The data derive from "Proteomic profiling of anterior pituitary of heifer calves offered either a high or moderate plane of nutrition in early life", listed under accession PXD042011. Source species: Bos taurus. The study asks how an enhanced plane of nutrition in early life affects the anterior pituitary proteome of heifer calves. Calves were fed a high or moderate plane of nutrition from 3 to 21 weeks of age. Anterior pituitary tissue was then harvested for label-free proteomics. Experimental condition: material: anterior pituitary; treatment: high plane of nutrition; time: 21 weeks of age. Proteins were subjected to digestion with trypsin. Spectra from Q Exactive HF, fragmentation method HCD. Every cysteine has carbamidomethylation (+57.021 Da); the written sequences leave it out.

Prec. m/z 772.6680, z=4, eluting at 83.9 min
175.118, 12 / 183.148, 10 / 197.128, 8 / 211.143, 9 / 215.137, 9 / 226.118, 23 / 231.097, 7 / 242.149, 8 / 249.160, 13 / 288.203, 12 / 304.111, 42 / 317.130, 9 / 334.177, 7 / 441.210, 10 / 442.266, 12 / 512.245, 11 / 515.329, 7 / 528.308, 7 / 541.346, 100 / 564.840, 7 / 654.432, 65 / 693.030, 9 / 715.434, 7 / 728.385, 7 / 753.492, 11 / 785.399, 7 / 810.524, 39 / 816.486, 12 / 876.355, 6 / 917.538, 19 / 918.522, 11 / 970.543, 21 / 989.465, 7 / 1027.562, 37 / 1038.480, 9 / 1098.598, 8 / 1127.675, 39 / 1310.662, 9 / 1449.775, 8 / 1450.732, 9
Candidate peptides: {"(ac)-MIKEEHEVAVLGAPQSQAPLTTTVINIR": "90%"}
Mods: acetylation on the N-terminus; Molecular formula: C135H227N37O43S; Calculated monoisotopic mass: 3086.6434 Da; Precursor mass error: -0.2 ppm; Bonds covered: 8 of 27; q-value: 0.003; Stretches of unproven order: M1-V8, A9-A18, P19-L20, T23-V24, I25-N26
Identified fragments: 175.118: y1+ +R, 288.203: y2+ +I, 515.329: y4+ +IN, 715.434: y6+ +TV, 816.486: y7+ +T, 917.538: y8+ +T, 1127.675: y10+ +PL, 1038.480: b8+
Probable co-eluting peptide: LSLQNCCLTEAGCGVLPGVLR (3+), giving 442.266: b4+, 541.346: y5+, 753.492: y7+, 970.543: y9+, 1027.562: y10+, 1098.598: y11+